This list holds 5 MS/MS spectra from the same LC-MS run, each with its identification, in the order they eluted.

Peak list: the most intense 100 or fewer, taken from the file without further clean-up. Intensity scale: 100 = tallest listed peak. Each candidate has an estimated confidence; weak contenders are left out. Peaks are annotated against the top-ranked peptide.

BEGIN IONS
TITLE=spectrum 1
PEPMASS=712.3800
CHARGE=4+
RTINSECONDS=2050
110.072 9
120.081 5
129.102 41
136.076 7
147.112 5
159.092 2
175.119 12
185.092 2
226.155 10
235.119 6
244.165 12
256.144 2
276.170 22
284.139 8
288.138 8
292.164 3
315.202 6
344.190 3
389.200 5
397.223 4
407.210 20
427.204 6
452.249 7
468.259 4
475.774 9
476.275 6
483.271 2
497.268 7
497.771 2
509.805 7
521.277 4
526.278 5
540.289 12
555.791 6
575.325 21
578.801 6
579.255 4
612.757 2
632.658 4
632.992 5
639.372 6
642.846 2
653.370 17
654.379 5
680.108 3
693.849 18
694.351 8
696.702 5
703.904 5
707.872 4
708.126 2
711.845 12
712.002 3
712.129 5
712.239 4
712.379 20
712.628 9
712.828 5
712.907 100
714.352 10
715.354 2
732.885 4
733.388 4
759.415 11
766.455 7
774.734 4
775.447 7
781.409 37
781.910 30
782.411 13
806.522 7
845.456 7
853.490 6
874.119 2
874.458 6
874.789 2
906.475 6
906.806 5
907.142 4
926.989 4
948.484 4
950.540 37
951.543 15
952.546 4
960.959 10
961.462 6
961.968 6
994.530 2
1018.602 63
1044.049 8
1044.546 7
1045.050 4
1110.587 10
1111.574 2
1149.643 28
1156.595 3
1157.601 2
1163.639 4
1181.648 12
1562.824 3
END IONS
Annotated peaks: 175.119 [y1 +R] | 427.204 [y3 +HD] | 540.289 [y4 +L] | 653.370 [y5 +I] | 766.455 [y6 +I] | 853.490 [y7 +S] | 950.540 [y8 +P] | 475.774 [y8^2+] | 555.791 [y9^2+ +C[Carbamidomethyl]] | 732.885 [y12^2+ +PEK] | 781.409 [y13^2+ +P] | 521.277 [y13^3+] | 845.456 [y14^2+ +K] | 926.989 [y15^2+ +Y] | 1044.049 [y17^2+ +PH] | 874.119 [y21^3+] | 906.475 [y22^3+ +P] | 680.108 [y22^4+] | 226.155 [b2 +KP] | 759.415 [b6] | 497.268 [b8^2+ +PH] | 1156.595 [b9 +Y] | 578.801 [b9^2+] | 642.846 [b10^2+ +K] | 948.484 [b15^2+] | 632.658 [b15^3+] | 707.872 [precursor-NH3^4+] | 712.129 [precursor^4+] | 397.223 [int. PWL] | 452.249 [int. KPPE] | 468.259 [int. PWLA] | 526.278 [int. PHYK] | 110.072 [H immonium] | 136.076 [Y immonium] | 159.092 [W immonium] | 476.275 [y8^2+ isotope] | 497.771 [b8^2+ isotope] | 632.992 [b15^3+ isotope] | 654.379 [y5 isotope] | 708.126 [precursor-NH3^4+ isotope] | 712.379 [precursor^4+ isotope] | 712.628 [precursor^4+ 2nd isotope] | 733.388 [y12^2+ isotope] | 781.910 [y13^2+ isotope] | 782.411 [y13^2+ 2nd isotope] | 874.458 [y21^3+ isotope] | 874.789 [y21^3+ 2nd isotope] | 906.806 [y22^3+ isotope] | 907.142 [y22^3+ 2nd isotope] | 951.543 [y8 isotope] | 952.546 [y8 2nd isotope] | 1044.546 [y17^2+ isotope] | 1045.050 [y17^2+ 2nd isotope] | 1157.601 [b9 isotope]
Best match: KPWLAYPHYKPPEKC[Carbamidomethyl]PSIILHDR via the M+1 peak
Conf.: firm, 99%
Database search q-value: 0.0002
Organism: Homo sapiens

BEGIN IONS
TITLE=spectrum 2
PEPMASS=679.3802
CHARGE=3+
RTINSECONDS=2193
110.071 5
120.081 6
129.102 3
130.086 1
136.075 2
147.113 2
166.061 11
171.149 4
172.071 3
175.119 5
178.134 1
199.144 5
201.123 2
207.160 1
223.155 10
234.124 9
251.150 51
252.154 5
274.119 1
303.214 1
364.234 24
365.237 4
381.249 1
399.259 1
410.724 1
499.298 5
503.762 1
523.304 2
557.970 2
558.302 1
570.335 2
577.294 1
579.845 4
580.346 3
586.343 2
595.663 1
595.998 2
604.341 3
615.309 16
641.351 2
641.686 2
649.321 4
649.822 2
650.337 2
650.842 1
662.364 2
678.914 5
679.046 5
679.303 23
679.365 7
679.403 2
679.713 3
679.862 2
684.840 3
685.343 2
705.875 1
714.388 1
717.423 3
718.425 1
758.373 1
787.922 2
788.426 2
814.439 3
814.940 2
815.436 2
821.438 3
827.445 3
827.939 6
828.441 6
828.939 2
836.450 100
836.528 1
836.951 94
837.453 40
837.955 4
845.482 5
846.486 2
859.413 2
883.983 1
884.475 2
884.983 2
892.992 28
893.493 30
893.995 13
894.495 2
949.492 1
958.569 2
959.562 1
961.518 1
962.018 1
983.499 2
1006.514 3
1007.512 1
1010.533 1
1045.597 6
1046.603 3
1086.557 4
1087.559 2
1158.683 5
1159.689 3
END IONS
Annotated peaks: 175.119 [y1 +R] | 662.364 [y5] | 1086.557 [y9] | 650.337 [y11^2+ +GR] | 714.388 [y12^2+ +K] | 787.922 [y13^2+ +F] | 836.450 [y14^2+ +P] | 557.970 [y14^3+] | 892.992 [y15^2+ +I] | 595.663 [y15^3+] | 961.518 [y16^2+ +H] | 641.351 [y16^3+] | 251.150 [b2 +IH] | 364.234 [b3 +I] | 705.875 [y12-NH3^2+] | 827.445 [y14-H2O^2+] | 827.939 [y14-NH3^2+] | 883.983 [y15-H2O^2+] | 884.475 [y15-NH3^2+] | 223.155 [a2] | 679.046 [precursor^3+] | 274.119 [int. WS] | 586.343 [int. PFKGR] | 110.071 [H immonium] | 120.081 [F immonium] | 252.154 [b2 isotope] | 365.237 [b3 isotope] | 558.302 [y14^3+ isotope] | 595.998 [y15^3+ isotope] | 641.686 [y16^3+ isotope] | 650.842 [y11^2+ isotope] | 788.426 [y13^2+ isotope] | 828.441 [y14-NH3^2+ isotope] | 828.939 [y14-NH3^2+ 2nd isotope] | 836.951 [y14^2+ isotope] | 837.453 [y14^2+ 2nd isotope] | 837.955 [y14^2+ 3rd isotope] | 884.983 [y15-NH3^2+ isotope] | 893.493 [y15^2+ isotope] | 893.995 [y15^2+ 2nd isotope] | 894.495 [y15^2+ 3rd isotope] | 962.018 [y16^2+ isotope] | 1087.559 [y9 isotope]
Best match: IHIPFKGRPTPEITWSR via the M+1 peak
Conf.: firm, 99%
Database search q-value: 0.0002
Organism: Homo sapiens

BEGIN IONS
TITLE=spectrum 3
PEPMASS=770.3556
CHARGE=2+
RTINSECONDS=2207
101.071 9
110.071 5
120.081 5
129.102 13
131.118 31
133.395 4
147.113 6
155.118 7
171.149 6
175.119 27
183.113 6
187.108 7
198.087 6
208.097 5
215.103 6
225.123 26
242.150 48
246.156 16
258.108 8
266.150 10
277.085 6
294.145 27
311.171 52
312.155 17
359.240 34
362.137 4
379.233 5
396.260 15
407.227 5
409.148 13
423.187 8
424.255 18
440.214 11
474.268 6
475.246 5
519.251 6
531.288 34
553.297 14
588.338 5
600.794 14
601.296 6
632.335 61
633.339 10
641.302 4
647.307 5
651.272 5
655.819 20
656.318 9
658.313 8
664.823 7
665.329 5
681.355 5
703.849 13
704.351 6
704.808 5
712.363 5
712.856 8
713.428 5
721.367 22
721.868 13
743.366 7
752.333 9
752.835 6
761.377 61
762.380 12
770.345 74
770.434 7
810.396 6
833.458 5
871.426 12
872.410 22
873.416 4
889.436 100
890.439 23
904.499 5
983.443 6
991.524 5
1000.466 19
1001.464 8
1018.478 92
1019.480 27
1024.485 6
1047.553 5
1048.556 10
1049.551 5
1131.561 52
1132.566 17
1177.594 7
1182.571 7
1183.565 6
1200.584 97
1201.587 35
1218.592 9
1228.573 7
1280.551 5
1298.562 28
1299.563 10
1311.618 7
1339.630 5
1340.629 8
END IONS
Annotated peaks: 175.119 [y1 +R] | 246.156 [y2 +A] | 359.240 [y3 +I] | 474.268 [y4 +D] | 531.288 [y5 +G] | 632.335 [y6 +T] | 761.377 [y7 +E] | 889.436 [y8 +Q] | 1018.478 [y9 +E] | 1131.561 [y10 +L] | 1298.562 [y11 +S[Phospho]] | 242.150 [b2 +LQ] | 409.148 [b3 +S[Phospho]] | 651.272 [b5 +LE] | 743.366 [y7-H2O] | 871.426 [y8-H2O] | 872.410 [y8-NH3] | 1000.466 [y9-H2O] | 1200.584 [y11-H3PO4] | 1280.551 [y11-H2O] | 600.794 [y11-H3PO4^2+] | 664.823 [y12-H3PO4^2+] | 704.808 [y12-H2O^2+] | 225.123 [b2-NH3] | 311.171 [b3-H3PO4] | 424.255 [b4-H3PO4] | 553.297 [b5-H3PO4] | 681.355 [b6-H3PO4] | 810.396 [b7-H3PO4] | 721.367 [precursor-H3PO4^2+] | 258.108 [int. EQ] | 101.071 [Q immonium] | 601.296 [y11-H3PO4^2+ isotope] | 633.339 [y6 isotope] | 665.329 [y12-H3PO4^2+ isotope] | 721.868 [precursor-H3PO4^2+ isotope] | 762.380 [y7 isotope] | 873.416 [y8-NH3 isotope] | 890.439 [y8 isotope] | 1001.464 [y9-H2O isotope] | 1019.480 [y9 isotope] | 1132.566 [y10 isotope] | 1201.587 [y11-H3PO4 isotope] | 1299.563 [y11 isotope]
Best match: LQS[Phospho]LEQETGDIAR
Conf.: firm, 99%
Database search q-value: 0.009
Organism: Homo sapiens

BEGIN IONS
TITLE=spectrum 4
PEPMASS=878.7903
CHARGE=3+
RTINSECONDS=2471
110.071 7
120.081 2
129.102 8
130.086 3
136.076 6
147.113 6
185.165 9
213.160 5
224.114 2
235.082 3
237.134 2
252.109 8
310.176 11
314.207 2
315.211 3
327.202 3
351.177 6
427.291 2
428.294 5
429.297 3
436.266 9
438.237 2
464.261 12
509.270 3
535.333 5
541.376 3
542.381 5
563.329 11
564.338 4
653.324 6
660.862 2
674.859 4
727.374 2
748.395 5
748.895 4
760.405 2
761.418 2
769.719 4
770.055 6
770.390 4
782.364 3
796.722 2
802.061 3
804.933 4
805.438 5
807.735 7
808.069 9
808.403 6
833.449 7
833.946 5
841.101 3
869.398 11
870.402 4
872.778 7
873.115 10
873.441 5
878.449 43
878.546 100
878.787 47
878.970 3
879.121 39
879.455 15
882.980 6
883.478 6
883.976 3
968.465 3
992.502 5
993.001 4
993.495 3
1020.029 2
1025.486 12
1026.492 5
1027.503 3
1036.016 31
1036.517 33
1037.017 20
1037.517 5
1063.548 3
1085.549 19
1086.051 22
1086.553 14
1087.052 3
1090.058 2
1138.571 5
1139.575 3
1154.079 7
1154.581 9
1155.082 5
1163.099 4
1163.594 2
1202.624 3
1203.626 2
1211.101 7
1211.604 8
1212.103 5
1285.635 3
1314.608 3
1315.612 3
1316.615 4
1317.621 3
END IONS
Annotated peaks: 147.113 [y1 +K] | 310.176 [y2 +Y] | 438.237 [y3 +Q] | 509.270 [y4 +A] | 653.324 [y6 +GS] | 782.364 [y7 +E] | 869.398 [y8 +S] | 968.465 [y9 +V] | 1025.486 [y10 +G] | 1138.571 [y11 +L] | 1285.635 [y12 +F] | 992.502 [y18^2+] | 1036.016 [y19^2+ +S] | 1085.549 [y20^2+ +V] | 1154.079 [y21^2+ +H] | 769.719 [y21^3+] | 1211.101 [y22^2+ +N] | 807.735 [y22^3+] | 213.160 [b2 +LV] | 327.202 [b3 +N] | 464.261 [b4 +H] | 563.329 [b5 +V] | 674.859 [b12^2+] | 748.395 [b13^2+ +F] | 804.933 [b14^2+ +L] | 833.449 [b15^2+ +G] | 882.980 [b16^2+ +V] | 129.102 [y1-H2O] | 130.086 [y1-NH3] | 185.165 [a2] | 436.266 [a4] | 535.333 [a5] | 872.778 [precursor-NH3^3+] | 878.449 [precursor^3+] | 224.114 [int. NH-CO] | 237.134 [int. HV] | 252.109 [int. NH] | 351.177 [int. VNH] | 110.071 [H immonium] | 120.081 [F immonium] | 136.076 [Y immonium] | 748.895 [b13^2+ isotope] | 770.055 [y21^3+ isotope] | 770.390 [y21^3+ 2nd isotope] | 805.438 [b14^2+ isotope] | 808.069 [y22^3+ isotope] | 808.403 [y22^3+ 2nd isotope] | 833.946 [b15^2+ isotope] | 870.402 [y8 isotope] | 873.115 [precursor-NH3^3+ isotope] | 878.787 [precursor^3+ isotope] | 879.121 [precursor^3+ 2nd isotope] | 879.455 [precursor^3+ 3rd isotope] | 883.478 [b16^2+ isotope] | 883.976 [b16^2+ 2nd isotope] | 993.001 [y18^2+ isotope] | 993.495 [y18^2+ 2nd isotope] | 1026.492 [y10 isotope] | 1027.503 [y10 2nd isotope] | 1036.517 [y19^2+ isotope] | 1037.017 [y19^2+ 2nd isotope] | 1037.517 [y19^2+ 3rd isotope] | 1086.051 [y20^2+ isotope] | 1086.553 [y20^2+ 2nd isotope] | 1087.052 [y20^2+ 3rd isotope] | 1139.575 [y11 isotope] | 1154.581 [y21^2+ isotope] | 1155.082 [y21^2+ 2nd isotope] | 1211.604 [y22^2+ isotope] | 1212.103 [y22^2+ 2nd isotope]
Best match: LVNHVSSMRPNIFLGVSEGSAQYK via the M+1 peak
Conf.: firm, 99%
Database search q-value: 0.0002
Organism: Homo sapiens

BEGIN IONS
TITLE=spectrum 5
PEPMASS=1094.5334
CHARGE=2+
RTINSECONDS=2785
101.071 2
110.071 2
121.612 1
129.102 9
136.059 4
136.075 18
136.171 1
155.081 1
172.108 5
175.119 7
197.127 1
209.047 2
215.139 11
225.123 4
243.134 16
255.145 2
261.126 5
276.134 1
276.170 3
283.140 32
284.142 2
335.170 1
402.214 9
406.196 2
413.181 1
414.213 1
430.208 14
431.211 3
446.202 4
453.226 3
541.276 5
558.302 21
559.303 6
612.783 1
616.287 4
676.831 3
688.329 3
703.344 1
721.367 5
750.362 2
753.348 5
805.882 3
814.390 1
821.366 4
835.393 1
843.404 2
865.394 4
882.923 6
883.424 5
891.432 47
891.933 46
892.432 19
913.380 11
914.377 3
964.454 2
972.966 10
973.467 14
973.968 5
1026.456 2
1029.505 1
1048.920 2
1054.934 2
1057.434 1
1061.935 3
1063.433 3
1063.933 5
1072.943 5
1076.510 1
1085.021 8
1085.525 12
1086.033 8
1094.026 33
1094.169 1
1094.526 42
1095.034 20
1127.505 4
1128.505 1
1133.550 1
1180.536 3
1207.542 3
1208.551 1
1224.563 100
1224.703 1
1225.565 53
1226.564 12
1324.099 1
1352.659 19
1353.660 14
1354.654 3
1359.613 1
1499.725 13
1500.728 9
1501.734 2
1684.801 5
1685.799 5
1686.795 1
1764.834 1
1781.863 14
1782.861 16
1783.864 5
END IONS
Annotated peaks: 175.119 [y1 +R] | 453.226 [y3 +FM] | 616.287 [y4 +Y] | 753.348 [y5 +H] | 913.380 [y6 +C[Carbamidomethyl]] | 1026.456 [y7 +I] | 1127.505 [y8 +T] | 1224.563 [y9 +P] | 612.783 [y9^2+] | 1352.659 [y10 +K] | 676.831 [y10^2+] | 1499.725 [y11 +F] | 750.362 [y11^2+] | 814.390 [y12^2+ +Q] | 1684.801 [y13 +G] | 1781.863 [y14 +P] | 891.432 [y14^2+] | 972.966 [y15^2+ +Y] | 1029.505 [y16^2+ +L] | 243.134 [b2 +EL] | 406.196 [b3 +Y] | 688.329 [b6 +PGQ] | 835.393 [b7 +F] | 1207.542 [y9-NH3] | 805.882 [y12-NH3^2+] | 1764.834 [y14-NH3] | 882.923 [y14-NH3^2+] | 964.454 [y15-NH3^2+] | 225.123 [b2-H2O] | 215.139 [a2] | 1085.021 [precursor-H2O^2+] | 1085.525 [precursor-NH3^2+] | 1094.026 [precursor^2+] | 155.081 [int. PG] | 276.134 [int. QF] | 276.170 [int. FK] | 283.140 [int. PGQ] | 430.208 [int. PGQF] | 446.202 [int. YPGQ] | 558.302 [int. PGQFK] | 101.071 [Q immonium] | 110.071 [H immonium] | 136.075 [Y immonium] | 284.142 [int. PGQ isotope] | 431.211 [int. PGQF isotope] | 559.303 [int. PGQFK isotope] | 883.424 [y14-NH3^2+ isotope] | 891.933 [y14^2+ isotope] | 892.432 [y14^2+ 2nd isotope] | 914.377 [y6 isotope] | 973.467 [y15^2+ isotope] | 973.968 [y15^2+ 2nd isotope] | 1086.033 [precursor-NH3^2+ isotope] | 1094.526 [precursor^2+ isotope] | 1095.034 [precursor^2+ 2nd isotope] | 1128.505 [y8 isotope] | 1208.551 [y9-NH3 isotope] | 1225.565 [y9 isotope] | 1226.564 [y9 2nd isotope] | 1353.660 [y10 isotope] | 1354.654 [y10 2nd isotope] | 1500.728 [y11 isotope] | 1501.734 [y11 2nd isotope] | 1685.799 [y13 isotope] | 1686.795 [y13 2nd isotope] | 1782.861 [y14 isotope] | 1783.864 [y14 2nd isotope]
Best match: ELYPGQFKPTIC[Carbamidomethyl]HYFMR via the M+1 peak
Conf.: firm, 99%
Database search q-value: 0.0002
Organism: Homo sapiens

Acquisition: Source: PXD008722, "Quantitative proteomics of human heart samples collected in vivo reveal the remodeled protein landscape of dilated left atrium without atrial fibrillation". The sample was taken from Homo sapiens. Recorded for this sample: material: right atrium biopsy; clinical group: mitral valve regurgitation; fraction: 6. Cleavage enzyme: trypsin. How were the spectra acquired? On Q Exactive, using HCD.